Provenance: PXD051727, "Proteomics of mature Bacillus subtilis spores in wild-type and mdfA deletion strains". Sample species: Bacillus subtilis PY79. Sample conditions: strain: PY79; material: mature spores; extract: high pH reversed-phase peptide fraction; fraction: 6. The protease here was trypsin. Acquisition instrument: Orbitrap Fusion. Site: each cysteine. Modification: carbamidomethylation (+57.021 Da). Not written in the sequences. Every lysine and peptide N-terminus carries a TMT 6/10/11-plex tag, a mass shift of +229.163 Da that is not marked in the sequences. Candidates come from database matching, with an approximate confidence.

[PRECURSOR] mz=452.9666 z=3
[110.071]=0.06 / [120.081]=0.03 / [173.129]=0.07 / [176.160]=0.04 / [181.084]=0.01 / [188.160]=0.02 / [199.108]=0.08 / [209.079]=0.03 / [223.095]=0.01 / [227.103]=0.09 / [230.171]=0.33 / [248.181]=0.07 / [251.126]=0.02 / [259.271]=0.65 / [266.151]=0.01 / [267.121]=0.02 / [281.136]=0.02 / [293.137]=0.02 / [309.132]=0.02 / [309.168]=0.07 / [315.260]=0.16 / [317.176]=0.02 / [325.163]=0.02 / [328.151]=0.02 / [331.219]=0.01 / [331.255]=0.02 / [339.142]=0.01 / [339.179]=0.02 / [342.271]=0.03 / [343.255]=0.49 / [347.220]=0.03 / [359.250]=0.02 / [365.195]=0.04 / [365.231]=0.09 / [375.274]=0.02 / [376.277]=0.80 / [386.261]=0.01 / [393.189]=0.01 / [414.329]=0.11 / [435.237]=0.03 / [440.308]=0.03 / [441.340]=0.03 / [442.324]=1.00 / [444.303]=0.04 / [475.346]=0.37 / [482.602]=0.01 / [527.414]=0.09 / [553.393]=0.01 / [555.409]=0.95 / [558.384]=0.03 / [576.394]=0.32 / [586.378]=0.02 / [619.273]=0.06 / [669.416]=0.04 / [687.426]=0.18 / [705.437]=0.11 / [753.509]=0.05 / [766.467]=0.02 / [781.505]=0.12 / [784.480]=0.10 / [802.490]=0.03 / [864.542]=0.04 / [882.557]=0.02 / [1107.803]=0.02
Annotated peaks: {"442.324": "b2", "555.409": "b3", "376.277": "y1", "343.255": "b1", "475.346": "y2", "230.171": "tag ion", "576.394": "y3", "687.426": "y4-H2O", "315.260": "a1", "781.505": "b5", "705.437": "y4", "414.329": "a2", "784.480": "y5-H2O", "227.103": "PE internal", "527.414": "a3", "199.108": "PE-CO internal", "753.509": "a5", "864.542": "b6-H2O", "802.490": "y5", "558.384": "y3-H2O", "328.151": "PET internal", "359.250": "y1-NH3", "882.557": "b6"}
Candidates:
#1 IVLPETVK, probability 0.99
PTMs: only the fixed ones
Share of listed intensity explained: 75%
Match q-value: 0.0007